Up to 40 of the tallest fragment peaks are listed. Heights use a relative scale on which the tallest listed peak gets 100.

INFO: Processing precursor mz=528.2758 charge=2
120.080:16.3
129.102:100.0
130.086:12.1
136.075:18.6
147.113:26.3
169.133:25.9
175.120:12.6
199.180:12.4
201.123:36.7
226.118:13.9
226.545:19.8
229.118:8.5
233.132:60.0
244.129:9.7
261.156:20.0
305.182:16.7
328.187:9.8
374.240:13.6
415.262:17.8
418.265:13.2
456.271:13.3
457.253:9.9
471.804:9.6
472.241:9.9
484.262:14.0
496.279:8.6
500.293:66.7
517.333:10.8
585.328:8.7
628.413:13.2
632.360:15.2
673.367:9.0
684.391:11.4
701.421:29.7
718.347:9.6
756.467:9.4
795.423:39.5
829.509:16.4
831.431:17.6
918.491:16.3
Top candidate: M(+15.99)IYDVLGTK
ID confidence: 0.99
Precursor mass error: +0.2 ppm | Explained intensity: 46% | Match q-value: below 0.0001 | Observed mass: 1054.537 Da | Peptide ends: one end was not made by the enzyme | Order taken from the database: M1-I2, G7-T8
Marked peaks:
120.080:16.3 = none
129.102:100.0 = y1-H2O
130.086:12.1 = y1-NH3
136.075:18.6 = imm(Y)
147.113:26.3 = y1
169.133:25.9 = none
175.120:12.6 = none
199.180:12.4 = none
201.123:36.7 = y4-NH3^2
226.118:13.9 = none
226.545:19.8 = none
229.118:8.5 = none
233.132:60.0 = a2
244.129:9.7 = none
261.156:20.0 = none
305.182:16.7 = y3
328.187:9.8 = DVL internal
374.240:13.6 = none
415.262:17.8 = none
418.265:13.2 = y4
456.271:13.3 = none
457.253:9.9 = none
471.804:9.6 = none
472.241:9.9 = none
484.262:14.0 = none
496.279:8.6 = prec-CH4SO^2
500.293:66.7 = none
517.333:10.8 = y5
585.328:8.7 = none
628.413:13.2 = none
632.360:15.2 = y6
673.367:9.0 = none
684.391:11.4 = none
701.421:29.7 = none
718.347:9.6 = none
756.467:9.4 = none
795.423:39.5 = y7
829.509:16.4 = none
831.431:17.6 = none
918.491:16.3 = none

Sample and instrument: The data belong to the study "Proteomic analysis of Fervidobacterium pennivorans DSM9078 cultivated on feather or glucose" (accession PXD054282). The analysed material came from Fervidobacterium pennivorans DSM 9078. Sample details: strain: DSM 9078; genome: CP003260. Proteins were digested with trypsin. Recorded on Orbitrap Exploris 480.